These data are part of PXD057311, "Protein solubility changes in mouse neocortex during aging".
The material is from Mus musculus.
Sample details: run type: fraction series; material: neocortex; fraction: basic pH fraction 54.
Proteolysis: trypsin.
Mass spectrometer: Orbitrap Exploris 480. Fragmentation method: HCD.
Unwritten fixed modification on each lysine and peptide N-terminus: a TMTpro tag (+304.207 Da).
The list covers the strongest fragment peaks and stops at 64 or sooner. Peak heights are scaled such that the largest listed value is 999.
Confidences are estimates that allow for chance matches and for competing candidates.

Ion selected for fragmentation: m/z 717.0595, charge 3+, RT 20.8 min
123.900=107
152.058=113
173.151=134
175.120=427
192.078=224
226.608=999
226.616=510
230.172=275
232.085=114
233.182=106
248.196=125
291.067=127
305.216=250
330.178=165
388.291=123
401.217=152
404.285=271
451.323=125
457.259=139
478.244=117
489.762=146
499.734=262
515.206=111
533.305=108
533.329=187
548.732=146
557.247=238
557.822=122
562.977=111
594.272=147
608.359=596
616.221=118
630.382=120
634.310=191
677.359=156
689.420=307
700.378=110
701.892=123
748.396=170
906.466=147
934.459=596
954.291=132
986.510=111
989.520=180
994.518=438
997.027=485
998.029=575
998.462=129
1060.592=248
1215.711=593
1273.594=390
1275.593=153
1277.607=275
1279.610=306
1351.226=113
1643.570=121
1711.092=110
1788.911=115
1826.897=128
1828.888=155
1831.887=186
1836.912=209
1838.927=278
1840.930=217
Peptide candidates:
1. GGGGSGAGEPPKSTPER 0.90
Modified residues: only the fixed ones | Elemental formula: C78[13C]14H151N23[15N]4O31 | Intensity explained: 22% | Bond coverage: 6 of 16 | Source protein: Leucine-rich repeat and fibronectin type-III domain-containing protein 2 (Lrfn2, Q80TG9)
Matched peaks: 175.120 (y1), 305.216 (cleaved tag), 401.217 (y3), 533.305 (b4), 608.359 (y8²⁺), 677.359 (b6), 748.396 (b7), 906.466 (a9), 934.459 (b9), 1215.711 (y8)